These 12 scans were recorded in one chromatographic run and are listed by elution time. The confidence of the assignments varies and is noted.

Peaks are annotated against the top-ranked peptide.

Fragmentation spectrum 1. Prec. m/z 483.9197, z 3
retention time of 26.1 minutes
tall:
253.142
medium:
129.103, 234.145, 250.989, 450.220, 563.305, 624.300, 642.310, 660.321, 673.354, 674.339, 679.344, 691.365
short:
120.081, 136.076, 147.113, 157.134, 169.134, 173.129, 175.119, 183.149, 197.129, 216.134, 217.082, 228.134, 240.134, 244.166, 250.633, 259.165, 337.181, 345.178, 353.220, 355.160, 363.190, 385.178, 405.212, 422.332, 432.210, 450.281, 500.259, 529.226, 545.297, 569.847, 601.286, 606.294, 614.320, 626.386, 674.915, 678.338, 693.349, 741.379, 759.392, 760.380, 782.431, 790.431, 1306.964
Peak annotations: 147.113 -> y1 +K, 234.145 -> y2 +S, 363.190 -> y3 +E, 450.220 -> y4 +S, 563.305 -> y5 +L, 691.365 -> y6 +Q, 790.431 -> y7 +V, 660.321 -> b6, 759.392 -> b7 +V, 129.103 -> y1-H2O, 216.134 -> y2-H2O, 432.210 -> y4-H2O, 545.297 -> y5-H2O, 673.354 -> y6-H2O, 674.339 -> y6-NH3, 337.181 -> y6-H2O(2+), 240.134 -> b2-H2O, 355.160 -> b3-H2O, 529.226 -> b5-H2O, 642.310 -> b6-H2O, 741.379 -> b7-H2O, 345.178 -> a3, 217.082 -> internal SE, 228.134 -> internal VQ
Candidate peptides: {"EKDSSLVQLSESK": "almost certain, 99%"}
Modified residues: none; Precursor error: +1.0 ppm; Intensity explained: 48%; Backbone bonds with an ion: 7 of 12; Taxon: Homo sapiens; Precursor neutral mass: 1448.737 Da; Order not shown by the fragments: E1-L6

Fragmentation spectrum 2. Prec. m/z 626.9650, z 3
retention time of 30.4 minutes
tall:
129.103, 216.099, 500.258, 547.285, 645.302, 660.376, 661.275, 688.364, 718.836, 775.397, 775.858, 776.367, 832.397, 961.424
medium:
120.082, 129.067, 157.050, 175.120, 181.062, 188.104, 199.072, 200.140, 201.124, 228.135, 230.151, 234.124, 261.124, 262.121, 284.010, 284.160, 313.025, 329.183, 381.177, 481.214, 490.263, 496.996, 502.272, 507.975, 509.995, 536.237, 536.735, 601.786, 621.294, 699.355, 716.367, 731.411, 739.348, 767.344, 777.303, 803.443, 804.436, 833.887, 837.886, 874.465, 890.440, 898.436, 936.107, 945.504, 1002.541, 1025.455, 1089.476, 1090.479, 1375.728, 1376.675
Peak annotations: 175.120 -> y1 +R, 661.275 -> y5, 961.424 -> y8 +GKD, 481.214 -> y8(2+), 1089.476 -> y9 +Q, 601.786 -> y10(2+) +L, 645.302 -> y11(2+) +S, 718.836 -> y12(2+) +F, 775.858 -> y13(2+) +N, 832.397 -> y14(2+) +I, 216.099 -> b2 +TN, 329.183 -> b3 +I, 536.237 -> y9-H2O(2+), 536.735 -> y9-NH3(2+), 767.344 -> y13-NH3(2+), 199.072 -> b2-NH3, 188.104 -> a2, 621.294 -> precursor-NH3(3+), 120.082 -> Imm-F
Candidate peptides: {"TNINFSLQGKDC[+57.0215]PNN[+0.9840]R": "more likely than not, 80%", "TNINFSLQGKDC[+57.0215]PN[+0.9840]NR": "less likely, 20%"}
The peaks do not settle the modification site.
Taxon: Homo sapiens; Precursor neutral mass: 1877.873 Da

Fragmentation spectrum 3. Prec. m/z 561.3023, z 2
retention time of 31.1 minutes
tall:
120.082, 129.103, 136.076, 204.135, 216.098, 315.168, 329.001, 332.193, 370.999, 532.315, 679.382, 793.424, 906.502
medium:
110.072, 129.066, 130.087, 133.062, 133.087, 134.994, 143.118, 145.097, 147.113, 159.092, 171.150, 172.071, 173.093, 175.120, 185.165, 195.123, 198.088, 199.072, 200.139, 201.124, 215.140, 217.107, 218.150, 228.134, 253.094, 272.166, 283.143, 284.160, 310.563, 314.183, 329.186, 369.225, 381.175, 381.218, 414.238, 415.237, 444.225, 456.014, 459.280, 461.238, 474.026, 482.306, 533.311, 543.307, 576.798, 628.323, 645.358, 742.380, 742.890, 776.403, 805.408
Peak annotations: 147.113 -> y1 +K, 204.135 -> y2 +G, 332.193 -> y3 +Q, 532.315 -> y5 +SL, 679.382 -> y6 +F, 793.424 -> y7 +N, 906.502 -> y8 +I, 216.098 -> b2 +TN, 329.186 -> b3 +I, 129.103 -> y1-H2O, 130.087 -> y1-NH3, 314.183 -> y3-H2O, 315.168 -> y3-NH3, 776.403 -> y7-NH3, 198.088 -> b2-H2O, 199.072 -> b2-NH3, 200.139 -> internal NI-CO, 201.124 -> internal SL, 228.134 -> internal NI, 120.082 -> Imm-F
Candidate peptides: {"TNINFSLQGK": "almost certain, 99%"}
Modified residues: none; Precursor error: +2.1 ppm; Intensity explained: 55%; Backbone bonds with an ion: 7 of 9; Taxon: Homo sapiens; Precursor neutral mass: 1120.590 Da; Order not shown by the fragments: T1-N2, S6-L7

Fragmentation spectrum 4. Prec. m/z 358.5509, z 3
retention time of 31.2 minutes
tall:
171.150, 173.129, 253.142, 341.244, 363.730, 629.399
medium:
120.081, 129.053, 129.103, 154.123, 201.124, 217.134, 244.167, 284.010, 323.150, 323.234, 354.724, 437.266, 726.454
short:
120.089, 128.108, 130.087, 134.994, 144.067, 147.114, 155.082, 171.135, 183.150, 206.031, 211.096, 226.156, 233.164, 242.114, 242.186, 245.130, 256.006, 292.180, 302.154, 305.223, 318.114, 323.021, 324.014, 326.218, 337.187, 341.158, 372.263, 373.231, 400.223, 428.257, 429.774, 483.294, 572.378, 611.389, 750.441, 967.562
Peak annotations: 147.114 -> y1 +K, 244.167 -> y2 +P, 372.263 -> y3 +K, 572.378 -> y5 +SL, 629.399 -> y6 +G, 726.454 -> y7 +P, 363.730 -> y7(2+), 437.266 -> y8(2+) +F, 201.124 -> b2 +SL, 129.103 -> y1-H2O, 130.087 -> y1-NH3, 226.156 -> y2-H2O, 611.389 -> y6-H2O, 354.724 -> y7-H2O(2+), 428.257 -> y8-H2O(2+), 173.129 -> a2, 155.082 -> internal PG, 217.134 -> internal FP-CO, 242.114 -> internal PGS, 242.186 -> internal LK, 245.130 -> internal FP, 302.154 -> internal FPG, 483.294 -> internal PGSLK, 120.081 -> Imm-F
Candidate peptides: {"SLFPGSLKPK": "almost certain, 99%"}
Modified residues: none; Precursor error: +2.6 ppm; Intensity explained: 48%; Backbone bonds with an ion: 7 of 9; Taxon: Homo sapiens; Precursor neutral mass: 1072.631 Da; Order not shown by the fragments: S1-L2, S6-L7

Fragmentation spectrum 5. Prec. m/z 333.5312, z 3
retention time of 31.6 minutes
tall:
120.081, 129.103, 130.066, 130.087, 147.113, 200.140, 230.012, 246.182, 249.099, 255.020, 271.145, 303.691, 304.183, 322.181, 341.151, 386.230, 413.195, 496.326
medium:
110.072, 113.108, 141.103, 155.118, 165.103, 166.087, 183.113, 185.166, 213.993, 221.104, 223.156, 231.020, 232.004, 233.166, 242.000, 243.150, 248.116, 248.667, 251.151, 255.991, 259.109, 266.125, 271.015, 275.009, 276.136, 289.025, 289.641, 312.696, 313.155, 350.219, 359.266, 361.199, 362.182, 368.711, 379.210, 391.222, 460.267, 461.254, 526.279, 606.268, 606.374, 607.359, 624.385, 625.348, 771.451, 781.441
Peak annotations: 147.113 -> y1 +K, 246.182 -> y2 +V, 359.266 -> y3 +I, 496.326 -> y4 +H, 248.667 -> y4(2+), 624.385 -> y5 +Q, 312.696 -> y5(2+), 771.451 -> y6 +F, 386.230 -> y6(2+), 129.103 -> y1-H2O, 130.087 -> y1-NH3, 607.359 -> y5-NH3, 304.183 -> y5-NH3(2+), 200.140 -> a2, 350.219 -> internal HIV, 379.210 -> internal QHI, 413.195 -> internal FQH, 526.279 -> internal LFQH, 110.072 -> Imm-H, 120.081 -> Imm-F
Candidate peptides: {"NLFQHIVK": "almost certain, 99%"}
Modified residues: none; Precursor error: +0.9 ppm; Intensity explained: 46%; Backbone bonds with an ion: 6 of 7; Taxon: Homo sapiens; Precursor neutral mass: 997.572 Da; Order not shown by the fragments: N1-L2

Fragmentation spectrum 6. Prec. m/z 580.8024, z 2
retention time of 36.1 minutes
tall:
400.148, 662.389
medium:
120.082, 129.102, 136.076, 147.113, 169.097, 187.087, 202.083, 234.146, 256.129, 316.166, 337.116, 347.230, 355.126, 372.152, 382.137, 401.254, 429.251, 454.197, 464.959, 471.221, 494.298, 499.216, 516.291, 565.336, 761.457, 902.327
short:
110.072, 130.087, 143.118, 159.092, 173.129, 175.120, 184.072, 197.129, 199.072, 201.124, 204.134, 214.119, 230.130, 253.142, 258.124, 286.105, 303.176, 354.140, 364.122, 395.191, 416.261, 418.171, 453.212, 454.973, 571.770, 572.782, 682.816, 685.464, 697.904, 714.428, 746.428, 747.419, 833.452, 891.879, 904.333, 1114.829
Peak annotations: 147.113 -> y1 +K, 234.146 -> y2 +S, 347.230 -> y3 +L, 494.298 -> y4 +F, 565.336 -> y5 +A, 662.389 -> y6 +P, 761.457 -> y7 +V, 199.072 -> b2 +[-17.0265]-QS, 286.105 -> b3 +S, 400.148 -> b4 +N, 499.216 -> b5 +V, 129.102 -> y1-H2O, 130.087 -> y1-NH3, 429.251 -> y8-H2O(2+), 382.137 -> b4-H2O, 372.152 -> a4, 471.221 -> a5, 169.097 -> internal PA, 173.129 -> internal LS-CO, 184.072 -> internal SN-H2O, 197.129 -> internal VP, 201.124 -> internal LS, 202.083 -> internal SN, 214.119 -> internal NV, 316.166 -> internal PAF, 120.082 -> Imm-F
Candidate peptides: {"[-17.0265]-QSSNVPAFLSK": "almost certain, 99%"}
Modified residues: cyclisation to pyroglutamate on the N-terminus; Precursor error: +2.5 ppm; Intensity explained: 68%; Backbone bonds with an ion: 9 of 10; Taxon: Homo sapiens; Precursor neutral mass: 1159.590 Da; Order not shown by the fragments: Q1-S2

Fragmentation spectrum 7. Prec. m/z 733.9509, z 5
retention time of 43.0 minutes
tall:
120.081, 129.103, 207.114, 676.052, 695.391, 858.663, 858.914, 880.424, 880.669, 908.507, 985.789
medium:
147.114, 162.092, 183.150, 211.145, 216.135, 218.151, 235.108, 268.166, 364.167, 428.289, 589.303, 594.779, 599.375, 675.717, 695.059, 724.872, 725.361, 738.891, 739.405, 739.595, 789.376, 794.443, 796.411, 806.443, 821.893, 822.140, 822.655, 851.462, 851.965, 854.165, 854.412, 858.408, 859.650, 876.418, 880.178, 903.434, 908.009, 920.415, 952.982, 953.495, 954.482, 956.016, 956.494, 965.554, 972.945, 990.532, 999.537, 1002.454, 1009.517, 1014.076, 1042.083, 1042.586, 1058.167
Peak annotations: 147.114 -> y1 +K, 218.151 -> y2 +A, 428.289 -> y4 +PI, 806.443 -> y7 +YTN, 589.303 -> y10(2+) +SHF, 695.391 -> y12(2+) +LV, 738.891 -> y13(2+) +S, 796.411 -> y14(2+) +D, 920.415 -> y24(3+), 985.789 -> y26(3+) +PV, 235.108 -> b2 +FS, 972.945 -> b17(2+), 129.103 -> y1-H2O, 364.167 -> b3-H2O, 207.114 -> a2, 120.081 -> Imm-F
Candidate peptides: {"FSFLSKPVDENHQQDGDEDSLVSHFYTNPIAK with an M+1 precursor": "highly likely, 85%"}
Modified residues: none; Intensity explained: 30%; Backbone bonds with an ion: 12 of 31; Taxon: Homo sapiens; Precursor neutral mass: 3664.718 Da (M+1 peak); Order not shown by the fragments: F1-S2, F3-K6, P7-V8, D9-D17, L21-V22, S23-F25, Y26-N28, P29-I30

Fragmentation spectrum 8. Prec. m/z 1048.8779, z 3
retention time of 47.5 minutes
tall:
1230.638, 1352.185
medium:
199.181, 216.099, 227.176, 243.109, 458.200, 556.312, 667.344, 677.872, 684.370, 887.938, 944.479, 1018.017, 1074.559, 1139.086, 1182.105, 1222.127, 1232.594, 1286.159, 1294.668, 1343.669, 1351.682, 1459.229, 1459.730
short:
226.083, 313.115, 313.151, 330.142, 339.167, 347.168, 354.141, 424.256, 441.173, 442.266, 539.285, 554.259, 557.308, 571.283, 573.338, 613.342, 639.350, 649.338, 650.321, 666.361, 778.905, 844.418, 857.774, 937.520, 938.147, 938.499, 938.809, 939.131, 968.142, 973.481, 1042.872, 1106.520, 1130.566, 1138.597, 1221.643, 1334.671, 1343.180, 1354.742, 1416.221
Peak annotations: 613.342 -> y5, 937.520 -> y8 +PVQ, 1354.742 -> y11 +NFR, 677.872 -> y11(2+), 778.905 -> y13(2+) +SD, 844.418 -> y14(2+) +M, 887.938 -> y15(2+) +S, 944.479 -> y16(2+) +L, 1018.017 -> y17(2+) +F, 1074.559 -> y18(2+) +I, 1138.597 -> y19(2+) +Q, 1182.105 -> y20(2+) +S, 1230.638 -> y21(2+) +P, 1294.668 -> y22(2+) +Q, 1351.682 -> y23(2+) +N, 1459.229 -> y25(2+) +SQ, 227.176 -> b2 +LL, 442.266 -> b4 +SQ, 556.312 -> b5 +N, 684.370 -> b6 +Q, 1221.643 -> y21-H2O(2+), 1222.127 -> y21-NH3(2+), 1286.159 -> y22-NH3(2+), 1343.180 -> y23-NH3(2+), 424.256 -> b4-H2O, 539.285 -> b5-NH3, 666.361 -> b6-H2O, 667.344 -> b6-NH3, 199.181 -> a2, 1042.872 -> precursor-NH3(3+), 216.099 -> internal SQ, 243.109 -> internal QN, 313.151 -> internal QPS, 330.142 -> internal SQN, 458.200 -> internal SQNQ, 1352.185 -> y23(2+) iso1, 1459.730 -> y25(2+) iso1
Candidate peptides: {"LLSQNQPSQIFLSMSDNFRPVQPLNNR with an M+1 precursor": "highly likely, 90%"}
Modified residues: none; Intensity explained: 81%; Backbone bonds with an ion: 15 of 26; Taxon: Homo sapiens; Precursor neutral mass: 3143.612 Da (M+1 peak); Order not shown by the fragments: S3-Q4, S15-D16, N17-R19, P20-Q22, P23-R27

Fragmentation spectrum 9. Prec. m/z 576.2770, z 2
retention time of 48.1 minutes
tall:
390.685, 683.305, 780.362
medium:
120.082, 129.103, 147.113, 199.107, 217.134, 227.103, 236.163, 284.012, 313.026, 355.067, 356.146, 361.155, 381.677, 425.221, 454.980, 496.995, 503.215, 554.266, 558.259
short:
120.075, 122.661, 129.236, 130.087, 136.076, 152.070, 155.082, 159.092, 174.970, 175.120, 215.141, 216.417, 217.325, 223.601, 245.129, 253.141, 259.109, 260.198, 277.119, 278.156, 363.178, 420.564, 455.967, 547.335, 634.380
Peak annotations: 147.113 -> y1 +K, 278.156 -> y2 +M, 425.221 -> y3 +F, 554.266 -> y4 +E, 683.305 -> y5 +E, 780.362 -> y6 +P, 390.685 -> y6(2+), 259.109 -> b2 +[-17.0265]-QF, 129.103 -> y1-H2O, 130.087 -> y1-NH3, 381.677 -> y6-H2O(2+), 199.107 -> internal PE-CO, 227.103 -> internal PE, 277.119 -> internal EF, 356.146 -> internal PEE, 503.215 -> internal PEEF, 120.082 -> Imm-F
Candidate peptides: {"[-17.0265]-QFLPEEFMK": "almost certain, 99%"}
Modified residues: cyclisation to pyroglutamate on the N-terminus; Precursor error: +2.2 ppm; Intensity explained: 71%; Backbone bonds with an ion: 7 of 8; Taxon: Homo sapiens; Precursor neutral mass: 1150.539 Da; Order not shown by the fragments: Q1-F2

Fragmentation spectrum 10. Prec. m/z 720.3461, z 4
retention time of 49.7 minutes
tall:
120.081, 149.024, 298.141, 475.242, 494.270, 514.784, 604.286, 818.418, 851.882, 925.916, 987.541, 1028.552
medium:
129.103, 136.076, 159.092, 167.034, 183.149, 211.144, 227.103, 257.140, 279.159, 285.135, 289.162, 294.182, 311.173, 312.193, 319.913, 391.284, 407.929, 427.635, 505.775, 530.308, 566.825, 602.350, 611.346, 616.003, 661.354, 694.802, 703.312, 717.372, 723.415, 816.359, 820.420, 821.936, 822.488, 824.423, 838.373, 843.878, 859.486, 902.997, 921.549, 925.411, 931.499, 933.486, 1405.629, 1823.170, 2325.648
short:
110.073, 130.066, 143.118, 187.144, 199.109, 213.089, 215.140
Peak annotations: 289.162 -> y3 +GGR, 475.242 -> y4 +W, 604.286 -> y5 +E, 717.372 -> y6 +L, 818.418 -> y7 +T, 931.499 -> y8 +I, 1028.552 -> y9 +P, 514.784 -> y9(2+), 285.135 -> b2 +HF, 1405.629 -> b11, 703.312 -> b11(2+), 816.359 -> b13(2+) +PE, 851.882 -> b14(2+) +A, 925.411 -> b15(2+) +F, 505.775 -> y9-H2O(2+), 227.103 -> b3-H2O(2+), 694.802 -> b11-NH3(2+), 257.140 -> a2, 183.149 -> internal LP-CO, 187.144 -> internal IT-CO, 211.144 -> internal LP, 215.140 -> internal IT, 294.182 -> internal PIT-H2O, 298.141 -> internal PEA, 312.193 -> internal PIT, 110.073 -> Imm-H, 120.081 -> Imm-F, 136.076 -> Imm-Y, 159.092 -> Imm-W, 925.916 -> b15(2+) iso1
Candidate peptides: {"HFWDGKEYDNLPEAFPITLEWGGR with an M+1 precursor": "highly likely, 90%"}
Modified residues: none; Intensity explained: 63%; Backbone bonds with an ion: 11 of 23; Taxon: Homo sapiens; Precursor neutral mass: 2877.355 Da (M+1 peak); Order not shown by the fragments: H1-F2, W3-L11, P12-E13, G22-R24

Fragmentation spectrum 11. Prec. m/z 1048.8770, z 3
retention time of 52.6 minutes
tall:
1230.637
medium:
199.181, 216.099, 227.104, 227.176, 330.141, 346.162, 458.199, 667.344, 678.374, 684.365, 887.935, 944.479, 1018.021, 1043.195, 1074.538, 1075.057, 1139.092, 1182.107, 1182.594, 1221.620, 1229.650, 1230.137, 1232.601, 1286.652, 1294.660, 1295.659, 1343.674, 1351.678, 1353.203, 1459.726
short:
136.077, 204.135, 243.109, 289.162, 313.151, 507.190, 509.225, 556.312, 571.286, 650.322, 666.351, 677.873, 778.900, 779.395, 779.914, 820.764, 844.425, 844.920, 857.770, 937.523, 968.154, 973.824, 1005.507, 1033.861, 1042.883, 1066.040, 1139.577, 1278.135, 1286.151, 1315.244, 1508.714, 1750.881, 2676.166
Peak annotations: 289.162 -> y2 +NR, 937.523 -> y8, 677.873 -> y11(2+) +NFR, 778.900 -> y13(2+) +SD, 844.425 -> y14(2+) +M, 887.935 -> y15(2+) +S, 944.479 -> y16(2+) +L, 1018.021 -> y17(2+) +F, 1182.107 -> y20(2+) +SQI, 1230.637 -> y21(2+) +P, 1294.660 -> y22(2+) +Q, 1351.678 -> y23(2+) +N, 227.176 -> b2 +LL, 556.312 -> b5 +SQN, 684.365 -> b6 +Q, 1066.040 -> y18-NH3(2+), 1221.620 -> y21-H2O(2+), 1286.151 -> y22-NH3(2+), 666.351 -> b6-H2O, 667.344 -> b6-NH3, 199.181 -> a2, 1042.883 -> precursor-NH3(3+), 216.099 -> internal SQ, 243.109 -> internal QN, 313.151 -> internal QPS, 330.141 -> internal SQN, 458.199 -> internal SQNQ, 678.374 -> y11(2+) iso1, 779.395 -> y13(2+) iso1, 844.920 -> y14(2+) iso1, 1286.652 -> y22-NH3(2+) iso1
Candidate peptides: {"LLSQNQPSQIFLSMSDNFRPVQPLNNR with an M+1 precursor": "highly likely, 90%"}
Modified residues: none; Intensity explained: 63%; Backbone bonds with an ion: 13 of 26; Taxon: Homo sapiens; Precursor neutral mass: 3143.609 Da (M+1 peak); Order not shown by the fragments: S3-Q4, S8-I10, S15-D16, N17-R19, P20-N25, N26-R27

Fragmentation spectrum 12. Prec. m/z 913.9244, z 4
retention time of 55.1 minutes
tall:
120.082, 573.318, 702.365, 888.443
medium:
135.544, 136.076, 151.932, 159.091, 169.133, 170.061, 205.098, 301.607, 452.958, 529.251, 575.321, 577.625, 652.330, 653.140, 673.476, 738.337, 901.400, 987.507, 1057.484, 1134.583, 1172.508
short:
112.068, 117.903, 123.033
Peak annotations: 573.318 -> y5, 702.365 -> y6 +E, 888.443 -> y7 +W, 987.507 -> y8 +V, 1134.583 -> y9 +F, 738.337 -> b7, 901.400 -> b8 +Y, 1057.484 -> b10 +GV, 529.251 -> b10(2+), 1172.508 -> b11 +D, 120.082 -> Imm-F, 136.076 -> Imm-Y, 159.091 -> Imm-W
Candidate peptides: {"HAQGGTWYGVDINNEDIADNFEAFVWEPAMVR with an M+1 precursor": "highly likely, 85%"}
Modified residues: none; Intensity explained: 76%; Backbone bonds with an ion: 9 of 31; Taxon: Homo sapiens; Precursor neutral mass: 3651.668 Da (M+1 peak); Order not shown by the fragments: H1-W7, G9-V10, I12-A23, P28-R32

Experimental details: Sample origin: Homo sapiens. The digestion used trypsin. Which fragmentation method? HCD.